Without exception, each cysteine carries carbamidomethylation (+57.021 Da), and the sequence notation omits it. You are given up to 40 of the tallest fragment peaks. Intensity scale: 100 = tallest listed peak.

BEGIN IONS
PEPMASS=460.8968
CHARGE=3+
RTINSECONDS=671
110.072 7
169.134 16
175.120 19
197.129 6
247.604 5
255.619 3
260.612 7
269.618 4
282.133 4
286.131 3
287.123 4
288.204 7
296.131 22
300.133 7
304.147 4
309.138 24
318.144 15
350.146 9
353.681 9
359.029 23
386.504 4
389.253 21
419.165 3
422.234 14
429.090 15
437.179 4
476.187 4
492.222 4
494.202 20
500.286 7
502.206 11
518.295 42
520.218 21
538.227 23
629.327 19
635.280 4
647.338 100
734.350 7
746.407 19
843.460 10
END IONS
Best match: PDHSTPVEETLR 0.99
Cleavages seen: 9 of 11; Source protein: Aldo-keto reductase family 7 member A3 (AKR7A3, O95154); Position in protein: 115-126; Order not fixed by the main ion series: P1-H3
Assigned peaks: imm(H) (110.072) | int(PV-CO) (169.134) | y1 (175.120) | int(PV) (197.129) | b5-H2O++ (260.612) | b5++ (269.618) | y2 (288.204) | b6-H2O++ (309.138) | b6++ (318.144) | b3 (350.146) | y3 (389.253) | b4-H2O (419.165) | y7++ (422.234) | b4 (437.179) | y4-H2O (500.286) | y4 (518.295) | b5-H2O (520.218) | b5 (538.227) | y5-H2O (629.327) | b6 (635.280) | y5 (647.338) | b7 (734.350) | y6 (746.407) | y7 (843.460)

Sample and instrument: The sample analysed here came from Homo sapiens. The technique used to fragment the peptides was HCD.